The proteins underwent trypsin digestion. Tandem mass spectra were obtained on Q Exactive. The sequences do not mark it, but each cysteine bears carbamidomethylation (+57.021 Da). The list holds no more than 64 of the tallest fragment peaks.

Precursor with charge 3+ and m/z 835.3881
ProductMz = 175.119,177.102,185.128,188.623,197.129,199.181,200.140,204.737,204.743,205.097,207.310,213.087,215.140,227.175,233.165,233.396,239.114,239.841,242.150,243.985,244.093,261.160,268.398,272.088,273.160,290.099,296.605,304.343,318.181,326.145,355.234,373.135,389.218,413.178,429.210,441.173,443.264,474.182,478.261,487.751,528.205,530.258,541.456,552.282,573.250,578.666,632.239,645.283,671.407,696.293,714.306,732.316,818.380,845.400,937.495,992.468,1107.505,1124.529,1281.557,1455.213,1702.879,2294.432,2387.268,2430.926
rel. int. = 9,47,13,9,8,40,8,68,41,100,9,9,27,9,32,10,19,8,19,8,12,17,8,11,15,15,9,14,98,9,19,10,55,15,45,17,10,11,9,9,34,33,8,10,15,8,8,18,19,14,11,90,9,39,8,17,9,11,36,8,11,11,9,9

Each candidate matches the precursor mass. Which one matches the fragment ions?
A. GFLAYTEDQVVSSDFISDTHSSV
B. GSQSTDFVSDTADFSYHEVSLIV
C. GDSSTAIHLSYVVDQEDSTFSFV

A fits best. The number of matched b and y ions is 13 for A, 0 for B and 0 for C.

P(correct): 99%
Interpreted peaks:
  177.10 a(2)+
  185.13 internal LA
  205.10 b(2)+
  233.17 internal FL-CO
  239.11 internal TH
  244.09 internal DQ
  261.16 internal FL
  272.09 internal SSD-H2O
  290.10 internal SSD
  318.18 b(3)+
  326.15 internal THS
  373.14 internal EDQ
  389.22 b(4)+
  413.18 internal THSS
  429.21 y(4)+
  441.17 internal SDTH
  474.18 internal TEDQ
  530.26 y(5)+
  552.28 b(5)+
  645.28 y(6)+
  714.31 y(7)-H2O+
  732.32 y(7)+
  845.40 y(8)+
  992.47 y(9)+
  1107.51 y(10)+
  1124.53 b(10)+
  1281.56 y(12)+